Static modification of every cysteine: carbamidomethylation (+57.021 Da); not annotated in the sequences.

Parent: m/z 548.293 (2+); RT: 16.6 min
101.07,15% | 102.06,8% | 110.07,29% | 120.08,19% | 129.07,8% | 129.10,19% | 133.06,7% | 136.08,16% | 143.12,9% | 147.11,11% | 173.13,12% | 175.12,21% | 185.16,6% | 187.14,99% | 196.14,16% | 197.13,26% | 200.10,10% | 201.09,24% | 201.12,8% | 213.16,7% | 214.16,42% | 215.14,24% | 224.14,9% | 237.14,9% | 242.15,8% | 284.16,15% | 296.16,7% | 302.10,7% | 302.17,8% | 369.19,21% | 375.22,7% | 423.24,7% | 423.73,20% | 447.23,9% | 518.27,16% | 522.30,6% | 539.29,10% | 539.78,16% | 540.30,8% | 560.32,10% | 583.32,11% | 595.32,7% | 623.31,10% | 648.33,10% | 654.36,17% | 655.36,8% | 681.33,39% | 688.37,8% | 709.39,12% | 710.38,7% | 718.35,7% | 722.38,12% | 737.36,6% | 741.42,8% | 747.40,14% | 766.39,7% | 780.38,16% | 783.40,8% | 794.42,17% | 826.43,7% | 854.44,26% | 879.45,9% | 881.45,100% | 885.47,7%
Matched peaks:
175.12,y1
518.27,y4
681.33,y5
794.42,y6
881.45,y7
215.14,b2
302.17,b3
197.13,b2-H2O
284.16,b3-H2O
688.37,b6-H2O
187.14,a2
539.29,precursor-H2O 2+
539.78,precursor-NH3 2+
101.07,immonium Q
136.08,immonium Y
Best match: TLSLYQNTR (firm)
Modified residues: none | Molecular formula: C47H78N14O16 | Theoretical neutral mass: 1094.5720 Da | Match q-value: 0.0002 | Source protein: LPS-assembly lipoprotein LptE (lptE, Q9KTE8) | Taxon: Vibrio cholerae | Precursor neutral mass: 1094.571 Da | Order not fixed by the main ion series: T1-L2, Q6-T8

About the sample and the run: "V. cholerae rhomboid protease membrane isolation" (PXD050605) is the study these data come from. This sample is of Vibrio cholerae O1 biovar El Tor str. N16961 origin. Experimental condition: strain: N16961; material: membrane fraction; fraction: gel band 10. Digestion enzyme: trypsin. Instrument: Orbitrap Fusion Lumos.